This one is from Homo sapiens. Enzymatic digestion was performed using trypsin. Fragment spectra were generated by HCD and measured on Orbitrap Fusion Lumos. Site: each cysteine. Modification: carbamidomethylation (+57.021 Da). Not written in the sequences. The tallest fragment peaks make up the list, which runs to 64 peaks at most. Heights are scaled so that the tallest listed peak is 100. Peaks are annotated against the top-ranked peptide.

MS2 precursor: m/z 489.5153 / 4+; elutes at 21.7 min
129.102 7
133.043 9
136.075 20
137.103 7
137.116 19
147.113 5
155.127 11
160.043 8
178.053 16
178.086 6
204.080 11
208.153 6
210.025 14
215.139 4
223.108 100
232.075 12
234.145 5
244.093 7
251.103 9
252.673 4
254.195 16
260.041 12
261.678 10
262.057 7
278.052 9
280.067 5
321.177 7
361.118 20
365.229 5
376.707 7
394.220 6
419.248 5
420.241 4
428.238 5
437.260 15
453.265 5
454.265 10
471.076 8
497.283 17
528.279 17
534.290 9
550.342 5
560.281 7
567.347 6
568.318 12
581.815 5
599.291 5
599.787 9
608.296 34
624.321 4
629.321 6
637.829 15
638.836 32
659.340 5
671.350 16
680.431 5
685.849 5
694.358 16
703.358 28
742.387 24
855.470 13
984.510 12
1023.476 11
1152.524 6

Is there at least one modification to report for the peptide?
Yes. On the peptide: a heavy SILAC label on K2, a heavy SILAC label on R9 and a heavy SILAC label on K17.

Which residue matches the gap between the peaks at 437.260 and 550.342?
A difference of 113.082 is observed; it matches leucine or isoleucine (L/I), residue mass 113.084.

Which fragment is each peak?
y1 at 155.127; y2 at 254.195; y4 at 497.283; y5 at 568.318; y10^2 at 581.815; y11^2 at 638.836; y12^2 at 703.358; b2 at 208.153; b4 at 437.260; b5 at 550.342; b11^2 at 637.829; b12^2 at 694.358; y1-H2O at 137.116; y3-H2O at 365.229; b4-H2O at 419.248; b4-NH3 at 420.241; b11-NH3^2 at 629.321; b12-NH3^2 at 685.849

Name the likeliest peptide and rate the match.
AK(+8)QTLENER(+10)GELANEVK(+8) (almost certain)

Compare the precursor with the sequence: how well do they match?
The m/z should be 489.5155 in theory, so the error is -0.5 ppm.

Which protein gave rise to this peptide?
Myosin-9 (MYH9, P35579), residues 1218 to 1234.

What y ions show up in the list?
y1, y2, y4, y5, y10, y11 and y12.

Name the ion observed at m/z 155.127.
m/z 155.127 is identified as y1, representing the last residue (K), charge 1+.